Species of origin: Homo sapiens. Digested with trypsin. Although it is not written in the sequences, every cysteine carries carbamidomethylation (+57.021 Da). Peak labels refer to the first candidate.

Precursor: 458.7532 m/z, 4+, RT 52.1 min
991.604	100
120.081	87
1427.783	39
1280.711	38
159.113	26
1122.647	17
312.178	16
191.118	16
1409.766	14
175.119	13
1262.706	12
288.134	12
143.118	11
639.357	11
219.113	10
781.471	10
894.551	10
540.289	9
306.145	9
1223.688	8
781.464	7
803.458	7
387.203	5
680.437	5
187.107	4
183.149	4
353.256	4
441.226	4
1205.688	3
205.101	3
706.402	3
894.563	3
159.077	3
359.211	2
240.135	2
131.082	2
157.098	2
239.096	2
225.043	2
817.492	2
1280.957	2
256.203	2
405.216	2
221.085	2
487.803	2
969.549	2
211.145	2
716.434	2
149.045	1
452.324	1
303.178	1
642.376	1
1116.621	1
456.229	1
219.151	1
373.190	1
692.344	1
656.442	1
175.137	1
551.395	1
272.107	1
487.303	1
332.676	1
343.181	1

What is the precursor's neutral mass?
From (m/z − 1.00728) × 4 we get 1830.984 Da.

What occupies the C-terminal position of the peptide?
Arginine, R.

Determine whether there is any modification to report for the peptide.
Yes: methylation on K11.

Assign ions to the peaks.
y_1 175.119
y_2 312.178
y_4 540.289
y_5 639.357
y_6 781.471
y_7 894.551
y_8 991.604
y_9 1122.647
y_10 1223.688
y_11 1280.711
y_12 1427.783
b_2 219.113
b_3 306.145
b_4 405.216
y_8-18^2 487.303
y_10-18 1205.688
y_11-18 1262.706
y_12-18 1409.766
b_3-18 288.134
b_4-18 387.203
b_7-18 692.344
a_2 191.118
int. AS-28 131.082
int. AS 159.077
int. SV-28 159.113
int. PL-28 183.149
int. SV 187.107
int. PL 211.145
int. LK[Methyl] 256.203
int. PLK[Methyl] 353.256
int. PLK[Methyl]V 452.324
int. PLK[Methyl]VV 551.395
int. PLK[Methyl]VVE 680.437
imm F 120.081

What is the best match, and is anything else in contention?
FASVFGTMPLK[Methyl]VVEHR
Estimated confidence: 90%
Competing matches: none close